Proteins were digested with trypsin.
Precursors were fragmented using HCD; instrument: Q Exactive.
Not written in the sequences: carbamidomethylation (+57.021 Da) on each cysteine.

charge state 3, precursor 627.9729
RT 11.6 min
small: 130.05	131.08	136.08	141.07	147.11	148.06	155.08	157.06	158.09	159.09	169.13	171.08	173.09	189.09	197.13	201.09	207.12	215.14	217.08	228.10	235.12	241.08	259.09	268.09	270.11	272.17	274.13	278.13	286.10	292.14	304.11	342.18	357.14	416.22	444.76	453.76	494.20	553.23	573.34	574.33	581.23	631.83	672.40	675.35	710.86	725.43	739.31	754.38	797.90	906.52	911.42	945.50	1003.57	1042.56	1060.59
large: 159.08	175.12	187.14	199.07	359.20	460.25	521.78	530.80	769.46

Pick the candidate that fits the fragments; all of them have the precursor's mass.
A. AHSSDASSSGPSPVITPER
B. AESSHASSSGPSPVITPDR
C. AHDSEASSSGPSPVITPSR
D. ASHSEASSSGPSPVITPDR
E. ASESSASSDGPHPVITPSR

ASESSASSDGPHPVITPSR (E). Totals of matched b and y ions: 1 for A, 4 for B, 6 for C, 2 for D and 17 for E.

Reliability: near certain, 99%
Interpreted peaks: 769.46 is y7+, 175.12 is y1+, 530.80 is y10++, 199.07 is internal SE-H2O, 159.08 is b2+, 359.20 is y3+, 460.25 is y4+, 187.14 is internal IT-CO, 675.35 is y13++, 131.08 is a2+, 141.07 is b2-H2O+, 270.11 is b3-H2O+, 217.08 is internal SE, 292.14 is internal GPH, 573.34 is y5+, 710.86 is y14++, 189.09 is internal SE-CO, 235.12 is internal PH, 754.38 is y15++, 286.10 is internal SES-H2O, 797.90 is y16++, 1060.59 is y10+, 631.83 is y12++, 342.18 is y3-NH3+, 453.76 is y8++, 906.52 is y8+, 1003.57 is y9+, 672.40 is y6+, 207.12 is internal PH-CO, 357.14 is b4-H2O+, 169.13 is internal PV-CO, 304.11 is internal SES, 444.76 is y8-H2O++, 215.14 is internal IT, 155.08 is internal GP, 158.09 is y1-NH3+, 197.13 is internal PV